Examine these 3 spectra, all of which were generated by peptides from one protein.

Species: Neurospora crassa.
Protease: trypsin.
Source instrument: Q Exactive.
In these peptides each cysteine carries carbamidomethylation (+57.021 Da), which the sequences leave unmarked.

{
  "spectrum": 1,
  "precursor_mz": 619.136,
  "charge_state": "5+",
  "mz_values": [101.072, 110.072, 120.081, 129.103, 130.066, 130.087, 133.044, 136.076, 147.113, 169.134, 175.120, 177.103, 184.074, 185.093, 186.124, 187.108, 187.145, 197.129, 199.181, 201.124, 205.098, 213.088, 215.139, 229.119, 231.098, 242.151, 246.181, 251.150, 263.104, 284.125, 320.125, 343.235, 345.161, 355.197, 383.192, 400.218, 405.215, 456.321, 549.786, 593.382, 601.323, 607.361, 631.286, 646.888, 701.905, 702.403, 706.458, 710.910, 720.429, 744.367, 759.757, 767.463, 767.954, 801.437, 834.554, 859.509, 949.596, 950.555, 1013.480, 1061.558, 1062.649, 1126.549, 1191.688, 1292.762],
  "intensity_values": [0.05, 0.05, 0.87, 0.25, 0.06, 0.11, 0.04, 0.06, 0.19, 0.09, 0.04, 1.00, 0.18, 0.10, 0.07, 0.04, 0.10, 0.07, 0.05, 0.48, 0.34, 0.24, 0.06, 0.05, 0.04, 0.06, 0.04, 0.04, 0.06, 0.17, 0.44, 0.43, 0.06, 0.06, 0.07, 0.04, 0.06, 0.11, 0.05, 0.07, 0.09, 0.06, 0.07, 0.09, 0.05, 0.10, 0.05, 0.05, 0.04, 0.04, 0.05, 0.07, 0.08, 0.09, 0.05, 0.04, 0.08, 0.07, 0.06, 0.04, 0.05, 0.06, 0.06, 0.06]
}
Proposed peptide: GFDIPDAVGKDVCALLQTEIDKLHLPVK
Probability: 0.99
Next best: none
Peak assignments: 101.072 (immonium Q) | 110.072 (immonium H) | 120.081 (immonium F) | 129.103 (y1-H2O) | 130.087 (y1-NH3) | 133.044 (immonium C(cam)) | 147.113 (y1) | 169.134 (internal-PV-CO) | 177.103 (a2) | 185.093 (internal-PD-CO) | 186.124 (internal-GK) | 197.129 (internal-PV) | 201.124 (internal-DI-CO) | 205.098 (b2) | 213.088 (internal-PD) | 229.119 (internal-DI) | 231.098 (internal-TE) | 242.151 (internal-LQ) | 246.181 (y2) | 251.150 (internal-LH) | 263.104 (internal-FD) | 284.125 (internal-PDA) | 320.125 (b3) | 343.235 (y3) | 345.161 (internal-CAL) | 383.192 (internal-PDAV) | 400.218 (internal-VGKD) | 456.321 (y4) | 593.382 (y5) | 646.888 (y11^2) | 701.905 (y12-H2O^2) | 702.403 (y12-NH3^2) | 706.458 (y6) | 710.910 (y12^2) | 759.757 (y20^3) | 767.463 (y13^2) | 834.554 (y7) | 859.509 (y15^2) | 949.596 (y8) | 1062.649 (y9) | 1191.688 (y10) | 1292.762 (y11)

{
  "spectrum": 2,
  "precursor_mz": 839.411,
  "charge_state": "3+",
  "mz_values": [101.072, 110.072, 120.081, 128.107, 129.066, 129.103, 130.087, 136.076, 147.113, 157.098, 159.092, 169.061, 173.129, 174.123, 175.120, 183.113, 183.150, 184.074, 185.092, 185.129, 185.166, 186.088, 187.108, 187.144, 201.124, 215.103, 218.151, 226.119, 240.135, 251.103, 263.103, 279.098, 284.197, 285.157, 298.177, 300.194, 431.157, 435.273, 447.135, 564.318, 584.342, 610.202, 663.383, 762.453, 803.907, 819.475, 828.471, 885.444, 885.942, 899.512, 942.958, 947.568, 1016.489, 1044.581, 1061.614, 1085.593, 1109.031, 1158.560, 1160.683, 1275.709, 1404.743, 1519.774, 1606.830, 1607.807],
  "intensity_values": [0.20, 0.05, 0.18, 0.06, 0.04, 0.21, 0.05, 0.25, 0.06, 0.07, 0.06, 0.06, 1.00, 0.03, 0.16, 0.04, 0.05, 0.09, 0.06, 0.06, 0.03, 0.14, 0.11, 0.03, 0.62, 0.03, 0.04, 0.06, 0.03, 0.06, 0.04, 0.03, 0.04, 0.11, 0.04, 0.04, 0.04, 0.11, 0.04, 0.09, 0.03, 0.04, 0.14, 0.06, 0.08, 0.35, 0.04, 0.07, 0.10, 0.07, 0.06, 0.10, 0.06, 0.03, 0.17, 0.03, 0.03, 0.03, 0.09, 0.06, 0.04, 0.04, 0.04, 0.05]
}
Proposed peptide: TVVGQFDYSDEDVNKGVVEFLR
Probability: 0.99
Next best: none
Peak assignments: 101.072 (immonium Q) | 120.081 (immonium F) | 129.103 (internal-VG-CO) | 136.076 (immonium Y) | 157.098 (internal-VG) | 173.129 (a2) | 175.120 (y1) | 183.113 (b2-H2O) | 186.088 (internal-GQ) | 187.108 (internal-DV-CO) | 201.124 (b2) | 215.103 (internal-DV) | 251.103 (internal-YS) | 263.103 (internal-FD) | 279.098 (internal-DY) | 285.157 (internal-VGQ) | 300.194 (b3) | 435.273 (y3) | 447.135 (internal-SDED) | 564.318 (y4) | 663.383 (y5) | 762.453 (y6) | 803.907 (y14^2) | 819.475 (y7) | 885.444 (y15^2) | 885.942 (y15^2 isotope) | 942.958 (y16^2) | 947.568 (y8) | 1016.489 (y17^2) | 1044.581 (y9-NH3) | 1061.614 (y9) | 1109.031 (y19^2) | 1158.560 (y20^2) | 1160.683 (y10) | 1275.709 (y11) | 1404.743 (y12) | 1519.774 (y13) | 1606.830 (y14)

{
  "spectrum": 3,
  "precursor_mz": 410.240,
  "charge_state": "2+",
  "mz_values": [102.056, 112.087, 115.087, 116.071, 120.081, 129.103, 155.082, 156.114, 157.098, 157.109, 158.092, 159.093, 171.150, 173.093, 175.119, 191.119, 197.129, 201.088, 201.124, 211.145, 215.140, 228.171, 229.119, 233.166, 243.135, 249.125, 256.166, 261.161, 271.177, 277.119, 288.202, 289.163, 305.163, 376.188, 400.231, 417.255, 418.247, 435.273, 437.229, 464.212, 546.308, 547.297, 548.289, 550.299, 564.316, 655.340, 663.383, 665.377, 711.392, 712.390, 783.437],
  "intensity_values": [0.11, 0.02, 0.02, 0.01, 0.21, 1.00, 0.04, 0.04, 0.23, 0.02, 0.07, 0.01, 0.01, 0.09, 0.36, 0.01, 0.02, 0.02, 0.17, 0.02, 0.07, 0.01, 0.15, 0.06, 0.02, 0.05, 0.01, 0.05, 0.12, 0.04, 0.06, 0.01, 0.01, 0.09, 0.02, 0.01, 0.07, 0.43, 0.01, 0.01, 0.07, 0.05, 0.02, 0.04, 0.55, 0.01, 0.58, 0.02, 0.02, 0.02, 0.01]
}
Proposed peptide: GVVEFLR
Probability: 0.99
Next best: none
Peak assignments: 102.056 (immonium E) | 112.087 (immonium R-NH3) | 120.081 (immonium F) | 129.103 (a2) | 157.098 (b2) | 157.109 (y1-H2O) | 158.092 (y1-NH3) | 175.119 (y1) | 201.124 (internal-VE-CO) | 228.171 (a3) | 229.119 (internal-VE) | 233.166 (internal-FL-CO) | 249.125 (internal-EF-CO) | 256.166 (b3) | 261.161 (internal-FL) | 271.177 (y2-NH3) | 277.119 (internal-EF) | 288.202 (y2) | 376.188 (internal-VEF) | 418.247 (y3-NH3) | 435.273 (y3) | 546.308 (y4-H2O) | 564.316 (y4) | 663.383 (y5)

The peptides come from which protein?
glucokinase (NCU00575, Q7SF75).

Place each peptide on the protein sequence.
TVVGQFDYSDEDVNKGVVEFLR (249-270), GVVEFLR (264-270), GFDIPDAVGKDVCALLQTEIDKLHLPVK (415-442).

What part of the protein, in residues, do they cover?
Out of 770 residues, 50; that is 6%.